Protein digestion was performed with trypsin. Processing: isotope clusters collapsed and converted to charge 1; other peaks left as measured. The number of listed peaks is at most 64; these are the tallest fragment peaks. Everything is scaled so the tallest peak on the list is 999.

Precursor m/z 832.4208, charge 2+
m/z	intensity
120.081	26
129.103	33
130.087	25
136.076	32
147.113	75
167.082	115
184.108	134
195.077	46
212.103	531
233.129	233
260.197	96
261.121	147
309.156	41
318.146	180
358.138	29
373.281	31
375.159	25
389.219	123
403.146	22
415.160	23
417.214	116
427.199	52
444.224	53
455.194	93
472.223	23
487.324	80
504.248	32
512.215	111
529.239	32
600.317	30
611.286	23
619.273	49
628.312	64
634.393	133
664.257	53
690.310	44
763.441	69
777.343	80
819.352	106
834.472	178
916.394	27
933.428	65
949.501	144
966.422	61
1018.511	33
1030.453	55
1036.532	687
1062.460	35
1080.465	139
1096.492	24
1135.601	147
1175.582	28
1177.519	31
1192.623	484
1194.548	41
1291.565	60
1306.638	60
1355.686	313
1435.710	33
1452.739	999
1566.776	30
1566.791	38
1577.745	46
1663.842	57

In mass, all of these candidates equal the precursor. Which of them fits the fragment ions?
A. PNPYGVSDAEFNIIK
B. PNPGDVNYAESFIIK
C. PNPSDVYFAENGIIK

Option A: PNPYGVSDAEFNIIK.

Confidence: 0.99
Interpreted peaks:
120.081 → F immonium
129.103 → y1-H2O
130.087 → y1-NH3
136.076 → Y immonium
147.113 → y1
184.108 → a2
195.077 → b2-NH3
212.103 → b2
260.197 → y2
309.156 → b3
318.146 → internal PYG
373.281 → y3
403.146 → internal SDAE
417.214 → internal PYGV
444.224 → a4
455.194 → b4-NH3
472.223 → b4
487.324 → y4
504.248 → internal EFNI
512.215 → b5-NH3
529.239 → b5
600.317 → a6
611.286 → b6-NH3
619.273 → internal PYGVSD
628.312 → b6
634.393 → y5
763.441 → y6
834.472 → y7
949.501 → y8
1030.453 → b10
1036.532 → y9
1135.601 → y10
1177.519 → b11
1192.623 → y11
1291.565 → b12
1355.686 → y12
1435.710 → y13-NH3
1452.739 → y13
1566.776 → y14
1663.842 → prec